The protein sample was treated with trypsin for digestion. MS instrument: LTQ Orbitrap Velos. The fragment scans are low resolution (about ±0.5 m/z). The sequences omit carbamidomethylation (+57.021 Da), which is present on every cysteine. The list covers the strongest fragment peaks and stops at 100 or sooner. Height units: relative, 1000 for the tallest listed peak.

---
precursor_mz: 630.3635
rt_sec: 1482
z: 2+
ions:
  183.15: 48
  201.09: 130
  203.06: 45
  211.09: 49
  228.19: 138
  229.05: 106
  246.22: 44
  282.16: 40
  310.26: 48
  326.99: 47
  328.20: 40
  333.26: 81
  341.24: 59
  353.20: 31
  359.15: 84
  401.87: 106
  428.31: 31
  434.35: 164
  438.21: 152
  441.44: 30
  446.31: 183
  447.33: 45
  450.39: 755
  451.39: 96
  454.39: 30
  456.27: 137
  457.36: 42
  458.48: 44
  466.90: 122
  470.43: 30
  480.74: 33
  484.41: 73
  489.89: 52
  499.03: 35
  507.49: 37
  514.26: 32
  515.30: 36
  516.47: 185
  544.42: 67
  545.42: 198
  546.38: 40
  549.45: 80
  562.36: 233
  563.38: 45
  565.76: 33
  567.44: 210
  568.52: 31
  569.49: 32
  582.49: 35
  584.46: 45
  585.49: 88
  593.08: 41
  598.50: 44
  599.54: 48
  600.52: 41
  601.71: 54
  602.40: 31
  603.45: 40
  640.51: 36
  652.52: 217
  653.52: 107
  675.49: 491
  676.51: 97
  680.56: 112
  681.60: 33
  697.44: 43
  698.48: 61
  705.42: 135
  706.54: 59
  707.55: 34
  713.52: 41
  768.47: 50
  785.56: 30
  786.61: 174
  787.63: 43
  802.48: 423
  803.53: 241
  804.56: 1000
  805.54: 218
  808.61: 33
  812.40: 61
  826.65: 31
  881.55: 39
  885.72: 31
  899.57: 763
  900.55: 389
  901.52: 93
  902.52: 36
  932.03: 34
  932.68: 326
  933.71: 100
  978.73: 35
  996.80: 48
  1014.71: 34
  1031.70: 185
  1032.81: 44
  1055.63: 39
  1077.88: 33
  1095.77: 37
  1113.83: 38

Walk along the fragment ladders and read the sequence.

Precursor at m/z 630.3635 and 2+, hence neutral mass 1258.712 Da.

Here is the y series, read from the C-terminus and starting from water plus a proton (19.018):
y2 246.22: +227.20 = a gap that may be A + R, or K/Q + V, or L/I + N (this step gives no order)
y3 333.26: +87.04 = S
y4 434.35: +101.09 = T
y5 562.36: +128.01 = K/Q
y6 675.49: +113.13 = L/I
y7 804.56: +129.07 = E
y8 932.68: +128.12 = K/Q
y9 1031.70: +99.02 = V
Step from the last y ion to MH+: 228.02 = a gap that may be D + L/I, or E + V, or M + P, or N + N (this step gives no order)

The b ions, taken from the N-terminus, build up from a proton (1.007):
b? 456.27: +455.26 = an unassigned stretch
b? 585.49: +129.22 = E
b? 698.48: +112.99 = L/I
b? 826.65: +128.17 = K/Q

So far the sequence reads [gap 228.02]V(K/Q)EL(K/Q)TS[gap 227.20], with masses in place of the unread parts. Leu and Ile weigh the same, so both are written L.

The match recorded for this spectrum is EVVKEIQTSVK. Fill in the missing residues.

Gap 228.02 -> EV (228.111)
Gap 227.20 -> VK (227.163)
Whole peptide: calculated 1258.713 Da, measured 1258.712.

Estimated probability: 99%
Labelled peaks:
804.56,y7
899.57,a8
675.49,y6
932.68,y8
562.36,y5
805.54,y7 iso1
567.44,b5-H2O
545.42,y5-NH3
516.47,y9(2+)
1031.70,y9
786.61,y7-H2O
434.35,y4
438.21,b4-H2O
228.19,y2-H2O
456.27,b4
201.09,a2
466.90,y8(2+)
680.56,b6-H2O
933.71,y8 iso1
676.51,y6 iso1
585.49,b5
333.26,y3
544.42,y5-H2O
698.48,b6
211.09,b2-H2O
310.26,b3-H2O
563.38,y5 iso1
246.22,y2
1032.81,y9 iso1
787.63,y7-H2O iso1
457.36,b4 iso1
546.38,y5-NH3 iso1
1095.77,b10-H2O
808.61,b7-H2O
428.31,a4
826.65,b7